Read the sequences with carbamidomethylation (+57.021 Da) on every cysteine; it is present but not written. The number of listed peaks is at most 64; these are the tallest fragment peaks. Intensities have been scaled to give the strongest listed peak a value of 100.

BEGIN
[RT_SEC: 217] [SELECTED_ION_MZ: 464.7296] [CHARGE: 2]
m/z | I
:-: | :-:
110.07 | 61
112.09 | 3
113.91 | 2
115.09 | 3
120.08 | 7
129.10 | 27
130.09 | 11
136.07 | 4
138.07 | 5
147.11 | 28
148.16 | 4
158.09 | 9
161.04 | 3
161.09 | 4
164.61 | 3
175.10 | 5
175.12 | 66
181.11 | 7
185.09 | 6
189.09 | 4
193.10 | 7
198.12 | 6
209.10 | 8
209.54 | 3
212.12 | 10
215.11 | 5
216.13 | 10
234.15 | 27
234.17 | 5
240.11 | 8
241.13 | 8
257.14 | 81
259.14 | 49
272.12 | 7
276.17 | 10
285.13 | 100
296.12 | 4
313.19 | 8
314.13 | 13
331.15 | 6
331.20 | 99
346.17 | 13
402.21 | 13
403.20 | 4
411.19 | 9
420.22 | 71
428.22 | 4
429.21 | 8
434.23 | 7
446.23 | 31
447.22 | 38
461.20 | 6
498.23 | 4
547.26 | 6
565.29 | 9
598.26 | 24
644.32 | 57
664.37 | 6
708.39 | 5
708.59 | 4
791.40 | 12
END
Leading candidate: HFPTDPSK
Confidence in the match: 0.99
Other candidates: none in contention
PTMs: none
Elemental formula: C42H61N11O13
Calculated monoisotopic mass: 927.4450 Da
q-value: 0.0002
Observed mass: 927.445 Da
Matched peaks:
- y1, 147.11
- y2, 234.15
- y3, 331.20
- y4, 446.23
- y5, 547.26
- y6, 644.32
- y7, 791.40
- b2, 285.13
- b5, 598.26
- y1-H2O, 129.10
- y1-NH3, 130.09
- y2-H2O, 216.13
- y3-H2O, 313.19
- y4-H2O, 428.22
- a2, 257.14
- int. PS, 185.09
- int. PTD-H2O, 296.12
- int. PTD, 314.13
- int. FPTD, 461.20
- Imm-H, 110.07
- Imm-F, 120.08

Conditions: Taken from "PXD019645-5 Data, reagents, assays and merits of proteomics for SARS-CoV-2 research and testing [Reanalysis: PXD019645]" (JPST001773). Proteolytic enzyme: trypsin. Instrument for these spectra: Orbitrap Fusion Lumos.